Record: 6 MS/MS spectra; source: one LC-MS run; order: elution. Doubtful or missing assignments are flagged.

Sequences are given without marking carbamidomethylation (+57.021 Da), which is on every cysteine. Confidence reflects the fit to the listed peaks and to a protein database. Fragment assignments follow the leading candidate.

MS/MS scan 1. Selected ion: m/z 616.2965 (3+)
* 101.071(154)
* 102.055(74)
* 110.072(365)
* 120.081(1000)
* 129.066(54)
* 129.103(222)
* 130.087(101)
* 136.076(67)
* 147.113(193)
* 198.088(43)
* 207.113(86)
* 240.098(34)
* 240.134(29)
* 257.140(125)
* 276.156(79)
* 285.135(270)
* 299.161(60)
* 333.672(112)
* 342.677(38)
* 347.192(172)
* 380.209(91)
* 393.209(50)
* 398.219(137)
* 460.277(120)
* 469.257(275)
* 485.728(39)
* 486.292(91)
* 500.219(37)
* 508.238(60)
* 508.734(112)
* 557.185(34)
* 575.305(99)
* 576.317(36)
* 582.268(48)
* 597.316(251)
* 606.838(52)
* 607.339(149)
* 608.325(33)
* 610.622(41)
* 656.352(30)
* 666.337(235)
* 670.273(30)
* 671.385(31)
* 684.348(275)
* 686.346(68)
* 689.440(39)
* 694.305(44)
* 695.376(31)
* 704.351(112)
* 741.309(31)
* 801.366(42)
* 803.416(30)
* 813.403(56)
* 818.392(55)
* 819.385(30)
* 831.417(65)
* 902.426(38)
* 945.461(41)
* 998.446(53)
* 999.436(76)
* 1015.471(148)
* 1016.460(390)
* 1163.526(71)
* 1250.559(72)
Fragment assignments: 147.113 = y1 | 276.156 = y2 | 347.192 = y3 | 460.277 = y4 | 575.305 = y5 | 704.351 = y6 | 801.366 = y7 | 1016.460 = y9 | 508.734 = y9^2+ | 1163.526 = y10 | 582.268 = y10^2+ | 1250.559 = y11 | 285.135 = b2 | 398.219 = b3 | 469.257 = b4 | 597.316 = b5 | 299.161 = b5^2+ | 684.348 = b6 | 342.677 = b6^2+ | 831.417 = b7 | 945.461 = b8 | 694.305 = b12^2+ | 129.103 = y1-H2O | 130.087 = y1-NH3 | 998.446 = y9-H2O | 999.436 = y9-NH3 | 500.219 = y9-NH3^2+ | 380.209 = b3-H2O | 666.337 = b6-H2O | 333.672 = b6-H2O^2+ | 813.403 = b7-H2O | 257.140 = a2 | 656.352 = a6 | 610.622 = precursor-NH3^3+ | 101.071 = immonium Q | 102.055 = immonium E | 110.072 = immonium H | 120.081 = immonium F
What it could be:
* HFLAQSFNTN[-17.0265]EDIAEK (0.50)
* HFLAQSFN[-17.0265]TNEDIAEK (0.15)

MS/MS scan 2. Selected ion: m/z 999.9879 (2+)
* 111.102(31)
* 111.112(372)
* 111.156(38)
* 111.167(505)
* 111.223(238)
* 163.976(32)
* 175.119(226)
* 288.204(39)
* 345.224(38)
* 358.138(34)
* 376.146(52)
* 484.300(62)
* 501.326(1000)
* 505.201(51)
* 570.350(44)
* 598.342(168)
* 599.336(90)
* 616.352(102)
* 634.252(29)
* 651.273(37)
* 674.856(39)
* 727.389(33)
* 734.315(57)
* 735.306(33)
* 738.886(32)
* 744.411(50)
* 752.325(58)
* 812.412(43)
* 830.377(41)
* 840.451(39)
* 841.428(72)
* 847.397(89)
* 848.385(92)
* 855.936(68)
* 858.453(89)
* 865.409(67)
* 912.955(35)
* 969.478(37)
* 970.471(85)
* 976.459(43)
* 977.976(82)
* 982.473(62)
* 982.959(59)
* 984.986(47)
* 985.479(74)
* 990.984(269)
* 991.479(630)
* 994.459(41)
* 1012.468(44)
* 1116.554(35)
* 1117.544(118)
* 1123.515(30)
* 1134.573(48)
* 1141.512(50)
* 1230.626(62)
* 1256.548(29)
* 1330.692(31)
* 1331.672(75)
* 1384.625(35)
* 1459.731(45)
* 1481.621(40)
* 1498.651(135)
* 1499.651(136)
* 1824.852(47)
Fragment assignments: 175.119 = y1 | 288.204 = y2 | 501.326 = y4 | 616.352 = y5 | 744.411 = y6 | 858.453 = y7 | 1134.573 = y9 | 674.856 = y11^2+ | 738.886 = y12^2+ | 812.412 = y13^2+ | 855.936 = y14^2+ | 912.955 = y15^2+ | 376.146 = b4 | 651.273 = b6 | 752.325 = b7 | 865.409 = b8 | 1012.468 = b9 | 1141.512 = b10 | 1498.651 = b13 | 1824.852 = b16 | 484.300 = y4-NH3 | 599.336 = y5-NH3 | 727.389 = y6-NH3 | 841.428 = y7-NH3 | 969.478 = y8-H2O | 970.471 = y8-NH3 | 1116.554 = y9-H2O | 1117.544 = y9-NH3 | 1230.626 = y10-NH3 | 1330.692 = y11-H2O | 1331.672 = y11-NH3 | 1459.731 = y12-NH3 | 358.138 = b4-H2O | 505.201 = b5-H2O | 634.252 = b6-NH3 | 734.315 = b7-H2O | 735.306 = b7-NH3 | 847.397 = b8-H2O | 848.385 = b8-NH3 | 994.459 = b9-H2O | 1123.515 = b10-H2O | 1481.621 = b13-NH3 | 990.984 = precursor-H2O^2+ | 991.479 = precursor-NH3^2+ | 1499.651 = b13 iso1
What it could be:
* SSNSFQTLFENQN[+0.9840]GRIR (0.99)

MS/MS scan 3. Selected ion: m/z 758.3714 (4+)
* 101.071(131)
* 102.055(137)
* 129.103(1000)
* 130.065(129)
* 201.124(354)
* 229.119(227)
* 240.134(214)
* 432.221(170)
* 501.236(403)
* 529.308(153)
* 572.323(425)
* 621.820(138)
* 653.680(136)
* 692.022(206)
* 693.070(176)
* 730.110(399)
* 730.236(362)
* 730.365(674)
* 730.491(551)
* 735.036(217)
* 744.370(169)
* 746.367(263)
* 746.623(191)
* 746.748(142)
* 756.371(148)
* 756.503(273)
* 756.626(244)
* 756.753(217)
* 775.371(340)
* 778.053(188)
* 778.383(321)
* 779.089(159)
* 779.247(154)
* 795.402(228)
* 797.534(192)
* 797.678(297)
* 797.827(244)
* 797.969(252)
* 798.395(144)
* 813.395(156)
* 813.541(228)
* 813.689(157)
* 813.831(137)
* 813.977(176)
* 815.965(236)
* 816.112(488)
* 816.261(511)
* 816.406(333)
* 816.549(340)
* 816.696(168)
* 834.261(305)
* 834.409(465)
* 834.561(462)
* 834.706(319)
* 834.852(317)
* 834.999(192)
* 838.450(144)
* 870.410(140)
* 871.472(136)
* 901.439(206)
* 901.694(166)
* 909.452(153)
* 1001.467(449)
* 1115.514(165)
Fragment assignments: 432.221 = y4 | 775.371 = y7 | 1001.467 = y9 | 501.236 = y9^2+ | 1115.514 = y10 | 834.409 = y15^2+ | 101.071 = a1 | 102.055 = immonium E
What it could be:
* QSQVSELKYEGNWGPLVNPESQQGSP[+15.9949]R (0.35)

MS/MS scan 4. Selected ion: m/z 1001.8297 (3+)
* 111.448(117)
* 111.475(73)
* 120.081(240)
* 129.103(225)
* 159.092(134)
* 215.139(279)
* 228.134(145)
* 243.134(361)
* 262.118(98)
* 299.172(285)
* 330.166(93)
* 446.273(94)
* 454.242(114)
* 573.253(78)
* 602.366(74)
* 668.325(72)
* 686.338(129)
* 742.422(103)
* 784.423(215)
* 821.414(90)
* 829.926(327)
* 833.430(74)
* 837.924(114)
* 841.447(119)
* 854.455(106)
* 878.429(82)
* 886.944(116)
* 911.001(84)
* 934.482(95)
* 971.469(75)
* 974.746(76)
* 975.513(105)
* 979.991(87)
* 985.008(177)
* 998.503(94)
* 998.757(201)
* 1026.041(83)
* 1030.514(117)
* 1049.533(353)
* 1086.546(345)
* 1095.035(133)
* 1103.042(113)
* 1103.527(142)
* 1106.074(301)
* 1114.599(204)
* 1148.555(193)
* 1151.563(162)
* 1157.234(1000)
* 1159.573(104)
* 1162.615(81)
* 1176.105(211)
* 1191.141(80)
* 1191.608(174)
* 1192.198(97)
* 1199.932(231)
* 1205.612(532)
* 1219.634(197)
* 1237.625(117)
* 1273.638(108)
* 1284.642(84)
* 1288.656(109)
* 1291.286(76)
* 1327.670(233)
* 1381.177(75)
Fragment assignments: nothing assigned
What it could be: unassigned

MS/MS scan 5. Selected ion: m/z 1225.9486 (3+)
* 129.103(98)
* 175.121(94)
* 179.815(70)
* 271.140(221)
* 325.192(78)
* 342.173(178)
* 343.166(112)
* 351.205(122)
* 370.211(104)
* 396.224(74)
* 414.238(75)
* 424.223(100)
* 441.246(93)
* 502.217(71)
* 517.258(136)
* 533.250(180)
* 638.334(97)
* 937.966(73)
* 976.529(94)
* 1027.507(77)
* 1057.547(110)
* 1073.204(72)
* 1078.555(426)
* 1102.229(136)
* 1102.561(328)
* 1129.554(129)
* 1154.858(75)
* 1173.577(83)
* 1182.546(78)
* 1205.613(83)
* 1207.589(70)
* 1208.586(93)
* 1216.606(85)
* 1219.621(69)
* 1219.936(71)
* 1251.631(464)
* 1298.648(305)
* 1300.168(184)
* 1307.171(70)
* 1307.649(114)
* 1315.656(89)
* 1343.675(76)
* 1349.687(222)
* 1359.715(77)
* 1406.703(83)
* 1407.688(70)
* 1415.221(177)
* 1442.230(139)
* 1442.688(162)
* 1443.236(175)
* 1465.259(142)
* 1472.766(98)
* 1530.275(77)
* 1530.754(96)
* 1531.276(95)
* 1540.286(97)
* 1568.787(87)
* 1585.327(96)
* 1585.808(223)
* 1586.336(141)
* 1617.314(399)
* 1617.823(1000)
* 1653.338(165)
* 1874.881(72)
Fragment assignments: 175.121 = y1 | 517.258 = y4 | 1874.881 = y16 | 1129.554 = y20^2+ | 1298.648 = y23^2+ | 1442.230 = y25^2+ | 1540.286 = y27^2+ | 1568.787 = y28^2+ | 1617.314 = y29^2+ | 271.140 = b3 | 370.211 = b4 | 441.246 = b5 | 1078.555 = b11 | 1300.168 = b25^2+ | 1465.259 = b28^2+ | 1531.276 = y27-H2O^2+ | 424.223 = b5-NH3 | 1219.621 = precursor-NH3^3+ | 325.192 = int GVAP | 351.205 = int PGPV | 638.334 = int PGPVWT | 1617.823 = y29^2+ iso1
What it could be:
* VNGVAPGPVWTPIQPASKPAEM[+15.9949]IQNLGCEVPMNR with an M+2 precursor (0.75)
* VNGVAPGPVWTPIQPASKPAEMIQNLGCEVPM[+15.9949]NR with an M+2 precursor (0.10)

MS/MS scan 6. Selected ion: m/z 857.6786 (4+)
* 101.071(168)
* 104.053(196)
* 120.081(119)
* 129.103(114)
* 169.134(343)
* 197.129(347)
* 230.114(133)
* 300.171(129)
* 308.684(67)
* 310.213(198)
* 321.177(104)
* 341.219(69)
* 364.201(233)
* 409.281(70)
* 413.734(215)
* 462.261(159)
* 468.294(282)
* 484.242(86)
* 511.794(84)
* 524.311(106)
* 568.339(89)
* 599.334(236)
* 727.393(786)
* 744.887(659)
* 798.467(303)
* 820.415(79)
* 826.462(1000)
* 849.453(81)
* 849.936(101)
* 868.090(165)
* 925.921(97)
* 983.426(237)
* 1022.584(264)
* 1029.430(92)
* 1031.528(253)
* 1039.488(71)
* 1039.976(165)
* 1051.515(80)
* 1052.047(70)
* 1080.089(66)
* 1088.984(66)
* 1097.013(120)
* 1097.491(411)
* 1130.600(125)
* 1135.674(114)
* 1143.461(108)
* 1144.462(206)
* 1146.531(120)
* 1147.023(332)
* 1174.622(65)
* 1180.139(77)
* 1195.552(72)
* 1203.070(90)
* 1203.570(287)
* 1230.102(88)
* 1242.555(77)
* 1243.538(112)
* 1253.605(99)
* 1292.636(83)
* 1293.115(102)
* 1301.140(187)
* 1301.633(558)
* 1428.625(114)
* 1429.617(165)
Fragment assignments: 321.177 = y3 | 484.242 = y4 | 1029.430 = y8 | 1144.462 = y9 | 1243.538 = y10 | 1429.617 = y11 | 925.921 = y15^2+ | 983.426 = y16^2+ | 1039.976 = y17^2+ | 1097.491 = y18^2+ | 1147.023 = y19^2+ | 1203.570 = y20^2+ | 1301.633 = y22^2+ | 868.090 = y22^3+ | 468.294 = b4 | 599.334 = b5 | 300.171 = b5^2+ | 727.393 = b6 | 364.201 = b6^2+ | 826.462 = b7 | 413.734 = b7^2+ | 462.261 = b8^2+ | 1022.584 = b9 | 511.794 = b9^2+ | 1135.674 = b10 | 568.339 = b10^2+ | 129.103 = y1-H2O | 1088.984 = y18-NH3^2+ | 1293.115 = y22-NH3^2+ | 798.467 = a7 | 169.134 = int VP-CO | 197.129 = int VP | 310.213 = int PVL | 409.281 = int VPVL | 524.311 = int PVLVD | 101.071 = immonium Q | 104.053 = immonium M
What it could be:
* RTPLMQVPVLVDLN[+0.9840]GNHLWVN[+0.9840]CEQQYSSK (0.80)
* RTPLMQVPVLVDLN[+0.9840]GN[+0.9840]HLWVNCEQQYSSK (0.10)

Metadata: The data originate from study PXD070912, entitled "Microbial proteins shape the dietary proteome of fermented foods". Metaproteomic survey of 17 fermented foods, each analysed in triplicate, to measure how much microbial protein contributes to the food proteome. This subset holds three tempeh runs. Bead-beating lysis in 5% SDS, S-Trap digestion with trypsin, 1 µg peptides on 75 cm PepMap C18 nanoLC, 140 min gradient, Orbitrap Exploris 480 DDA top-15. Sample details: material: tempeh; extract: SDS lysate, S-Trap tryptic peptides. Enzymatic digestion was performed using trypsin. Mass spectrometer: Orbitrap Exploris 480. Fragmentation method: HCD.